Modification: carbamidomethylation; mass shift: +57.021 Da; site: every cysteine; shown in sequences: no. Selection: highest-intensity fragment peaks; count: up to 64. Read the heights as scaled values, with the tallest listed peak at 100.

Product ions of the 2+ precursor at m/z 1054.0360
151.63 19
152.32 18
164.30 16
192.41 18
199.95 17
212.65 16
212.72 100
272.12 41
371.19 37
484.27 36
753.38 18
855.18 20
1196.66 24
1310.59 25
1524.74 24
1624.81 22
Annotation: {"y12": 1310.59, "b3 +GDV": 272.12, "b4 +V": 371.19, "b5 +I": 484.27, "b11": 1196.66}
Suggested sequence: GDVVIVLTGWRPGSGFTNTM [0.90]
Mods: none
Molecular formula: C94H147N25O28S
Theoretical neutral mass: 2106.0568 Da
Share of listed intensity explained: 36%
Cleavages seen: 5 of 19
Cleavage: one end was not made by the enzyme
Residues the ladder does not order: G1-V3, V6-T8, G9-R11, P12-M20

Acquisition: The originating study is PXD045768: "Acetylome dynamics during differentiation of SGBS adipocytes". The sample was sourced from Homo sapiens. Experimental condition: strain: SGBS; material: differentiating adipocytes (cells); treatment: adipogenic differentiation; extract: acetyl-lysine immunoaffinity enriched peptides. Peptides were produced with trypsin as the protease. Instrument = Q Exactive HF.